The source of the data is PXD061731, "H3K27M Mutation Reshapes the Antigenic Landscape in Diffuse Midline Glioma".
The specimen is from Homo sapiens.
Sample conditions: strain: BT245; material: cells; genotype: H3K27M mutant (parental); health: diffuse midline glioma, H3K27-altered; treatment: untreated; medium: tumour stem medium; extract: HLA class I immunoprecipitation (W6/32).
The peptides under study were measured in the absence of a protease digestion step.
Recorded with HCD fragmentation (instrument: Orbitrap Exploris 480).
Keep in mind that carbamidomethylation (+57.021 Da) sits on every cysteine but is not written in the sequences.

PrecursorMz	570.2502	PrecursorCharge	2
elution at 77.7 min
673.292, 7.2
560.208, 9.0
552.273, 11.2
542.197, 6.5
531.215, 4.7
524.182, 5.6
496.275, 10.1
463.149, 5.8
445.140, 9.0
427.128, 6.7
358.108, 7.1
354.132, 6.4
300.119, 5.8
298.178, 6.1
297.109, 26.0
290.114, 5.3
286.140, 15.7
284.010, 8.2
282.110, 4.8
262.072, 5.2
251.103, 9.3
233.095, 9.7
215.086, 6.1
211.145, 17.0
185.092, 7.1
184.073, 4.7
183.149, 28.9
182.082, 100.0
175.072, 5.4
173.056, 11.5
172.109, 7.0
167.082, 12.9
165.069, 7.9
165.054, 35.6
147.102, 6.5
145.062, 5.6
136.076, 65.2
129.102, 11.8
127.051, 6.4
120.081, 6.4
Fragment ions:
182.082  y1
297.109  y2
354.132  y3
463.149  b4
560.208  b5
673.292  b6
358.108  b3-H2O
445.140  b4-H2O
542.197  b5-H2O
233.095  a2
145.062  GD-CO internal
167.082  SP-H2O internal
173.056  GD internal
183.149  PI-CO internal
185.092  SP internal
211.145  PI internal
282.110  DSP-H2O internal
286.140  LGD internal
298.178  SPI internal
300.119  DSP internal
496.275  PILGD internal
136.076  Y immonium
Rank 1: EMDSPILGDY, probability 99%
Modified residues: none | Formula: C49H74N10O19S | Calculated monoisotopic mass: 1138.4852 Da | Error: +0.5 ppm | Cleavages seen: 6 of 9 | Source protein: Protein LDOC1 (LDOC1, O95751) | Residues: 109-118 | Species: Homo sapiens | Precursor neutral mass: 1138.486 Da | Residues the ladder does not order: E1-S4